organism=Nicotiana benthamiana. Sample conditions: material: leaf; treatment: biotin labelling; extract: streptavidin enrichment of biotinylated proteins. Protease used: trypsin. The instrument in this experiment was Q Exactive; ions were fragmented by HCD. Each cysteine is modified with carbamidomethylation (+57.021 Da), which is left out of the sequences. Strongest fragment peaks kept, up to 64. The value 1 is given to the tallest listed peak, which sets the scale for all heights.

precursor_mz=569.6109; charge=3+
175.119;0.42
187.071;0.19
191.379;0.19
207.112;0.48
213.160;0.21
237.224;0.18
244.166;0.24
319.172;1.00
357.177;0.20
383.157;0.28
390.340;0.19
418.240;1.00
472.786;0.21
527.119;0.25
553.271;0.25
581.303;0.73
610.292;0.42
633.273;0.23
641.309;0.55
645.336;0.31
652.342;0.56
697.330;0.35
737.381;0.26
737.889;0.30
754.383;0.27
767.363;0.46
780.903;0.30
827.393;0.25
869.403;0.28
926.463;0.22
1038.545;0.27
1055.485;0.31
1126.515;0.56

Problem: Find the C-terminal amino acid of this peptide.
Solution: Arginine, symbol R.

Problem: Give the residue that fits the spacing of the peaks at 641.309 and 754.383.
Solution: Difference 113.074, in line with leucine or isoleucine (L/I) (residue mass 113.084).

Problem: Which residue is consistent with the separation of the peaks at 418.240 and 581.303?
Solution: The two peaks differ by 163.063; this matches tyrosine (Y), residue mass 163.063.

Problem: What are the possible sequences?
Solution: {"FEHLNIDADAYVGSR": "very strong"}

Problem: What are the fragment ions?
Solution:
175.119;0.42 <y1+>
187.071;0.19 <int(DA)>
191.379;0.19 <unknown>
207.112;0.48 <unknown>
213.160;0.21 <unknown>
237.224;0.18 <unknown>
244.166;0.24 <unknown>
319.172;1.00 <y3+>
357.177;0.20 <unknown>
383.157;0.28 <unknown>
390.340;0.19 <unknown>
418.240;1.00 <y4+>
472.786;0.21 <unknown>
527.119;0.25 <unknown>
553.271;0.25 <unknown>
581.303;0.73 <y5+>
610.292;0.42 <unknown>
633.273;0.23 <unknown>
641.309;0.55 <b5+>
645.336;0.31 <unknown>
652.342;0.56 <y6+>
697.330;0.35 <unknown>
737.381;0.26 <unknown>
737.889;0.30 <unknown>
754.383;0.27 <b6+>
767.363;0.46 <y7+>
780.903;0.30 <unknown>
827.393;0.25 <unknown>
869.403;0.28 <b7+>
926.463;0.22 <unknown>
1038.545;0.27 <unknown>
1055.485;0.31 <b9+>
1126.515;0.56 <b10+>